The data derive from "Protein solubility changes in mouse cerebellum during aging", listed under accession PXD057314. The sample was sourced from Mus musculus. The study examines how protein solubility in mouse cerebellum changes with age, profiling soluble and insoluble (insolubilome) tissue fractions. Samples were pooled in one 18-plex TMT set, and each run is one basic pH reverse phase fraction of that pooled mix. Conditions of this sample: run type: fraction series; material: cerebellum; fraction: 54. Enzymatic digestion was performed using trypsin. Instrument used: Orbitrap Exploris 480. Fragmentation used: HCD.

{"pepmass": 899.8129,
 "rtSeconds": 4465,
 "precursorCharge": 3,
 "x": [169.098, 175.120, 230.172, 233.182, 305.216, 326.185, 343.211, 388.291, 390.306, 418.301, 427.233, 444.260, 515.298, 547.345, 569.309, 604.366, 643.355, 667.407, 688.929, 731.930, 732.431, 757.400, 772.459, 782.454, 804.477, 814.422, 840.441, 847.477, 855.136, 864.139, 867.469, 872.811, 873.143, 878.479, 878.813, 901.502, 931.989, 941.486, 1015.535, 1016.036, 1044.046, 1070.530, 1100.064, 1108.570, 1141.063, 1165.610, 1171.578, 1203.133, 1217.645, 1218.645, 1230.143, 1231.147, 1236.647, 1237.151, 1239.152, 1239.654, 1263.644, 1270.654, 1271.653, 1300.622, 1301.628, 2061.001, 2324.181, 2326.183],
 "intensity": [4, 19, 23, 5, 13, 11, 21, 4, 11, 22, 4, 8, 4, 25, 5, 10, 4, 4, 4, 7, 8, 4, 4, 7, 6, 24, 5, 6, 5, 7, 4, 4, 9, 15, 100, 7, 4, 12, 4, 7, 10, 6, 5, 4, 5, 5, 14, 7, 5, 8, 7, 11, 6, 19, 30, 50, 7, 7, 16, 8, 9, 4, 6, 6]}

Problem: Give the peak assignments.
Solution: 175.120 = y1 | 305.216 = cleaved tag | 326.185 = y3-NH3 | 343.211 = y3 | 390.306 = a1 | 418.301 = b1 | 427.233 = y4-NH3 | 444.260 = y4 | 515.298 = y5 | 547.345 = b2 | 604.366 = b3 | 643.355 = y6 | 667.407 = b7++ | 731.930 = b8++ | 732.431 = b8++ 13C | 757.400 = y7 | 772.459 = b5 | 782.454 = b9++ | 840.441 = y8-CH4SO | 878.479 = parent-CH4SO+++ | 901.502 = b6 | 941.486 = y9-CH4SO | 1070.530 = y10-CH4SO | 1171.578 = y11-CH4SO | 1300.622 = y12-CH4SO | 1301.628 = y12-CH4SO 13C

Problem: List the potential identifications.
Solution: [TMTpro]-IEGPAEK[TMTpro]ETETM[Oxidation]NQATPAR
Confidence: 0.99

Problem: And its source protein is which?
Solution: Isoform 2 of Calcium-dependent secretion activator 2 (Cadps2, Q8BYR5-2), residues 825 to 843; the same sequence is also encoded elsewhere (other genes: 4).

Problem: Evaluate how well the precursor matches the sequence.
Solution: Against the calculated m/z of 899.8052, the error is +8.6 ppm.

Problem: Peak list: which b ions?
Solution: b1, b2, b3, b5, b6, b7, b8 and b9.

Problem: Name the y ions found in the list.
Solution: y1, y3, y4, y5, y6 and y7.